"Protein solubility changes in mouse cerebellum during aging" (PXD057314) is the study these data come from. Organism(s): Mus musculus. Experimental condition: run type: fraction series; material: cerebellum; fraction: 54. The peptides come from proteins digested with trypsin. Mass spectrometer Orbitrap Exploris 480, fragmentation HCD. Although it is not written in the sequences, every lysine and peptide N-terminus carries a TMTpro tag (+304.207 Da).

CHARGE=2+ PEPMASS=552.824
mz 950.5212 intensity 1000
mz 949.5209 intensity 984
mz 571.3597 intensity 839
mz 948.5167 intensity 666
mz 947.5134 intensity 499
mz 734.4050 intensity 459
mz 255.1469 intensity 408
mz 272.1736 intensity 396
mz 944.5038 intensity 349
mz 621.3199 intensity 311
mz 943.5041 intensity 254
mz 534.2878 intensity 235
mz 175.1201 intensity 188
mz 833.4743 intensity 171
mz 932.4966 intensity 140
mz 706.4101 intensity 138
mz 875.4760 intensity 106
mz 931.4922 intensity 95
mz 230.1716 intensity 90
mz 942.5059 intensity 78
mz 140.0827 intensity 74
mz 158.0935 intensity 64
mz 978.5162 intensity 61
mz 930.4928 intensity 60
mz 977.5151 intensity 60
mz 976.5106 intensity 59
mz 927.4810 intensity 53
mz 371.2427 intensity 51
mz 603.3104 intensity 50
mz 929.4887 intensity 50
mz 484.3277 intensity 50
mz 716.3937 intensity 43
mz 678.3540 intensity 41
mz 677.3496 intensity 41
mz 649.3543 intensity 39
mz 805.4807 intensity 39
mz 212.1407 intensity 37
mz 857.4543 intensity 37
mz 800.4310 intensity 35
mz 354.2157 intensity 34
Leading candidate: GGDSLVPR (prob. 0.99)
Modified residues: only the fixed ones
Calculated mass: 1103.6260 Da
Matched intensity: 41%
Backbone bonds with an ion: 5 of 7
Source protein: Inositol 1,4,5-trisphosphate-gated calcium channel ITPR1 (Itpr1, P11881)
Protein positions: 377-384
Species: Mus musculus
Measured neutral mass: 1103.633 Da
Annotated peaks: 158.0935 y1-NH3 | 175.1201 y1 | 255.1469 y2-NH3 | 272.1736 y2 | 354.2157 y3-NH3 | 371.2427 y3 | 484.3277 y4 | 534.2878 b3 | 571.3597 y5 | 603.3104 b4-H2O | 621.3199 b4 | 706.4101 a5 | 716.3937 b5-H2O | 734.4050 b5 | 805.4807 a6 | 833.4743 b6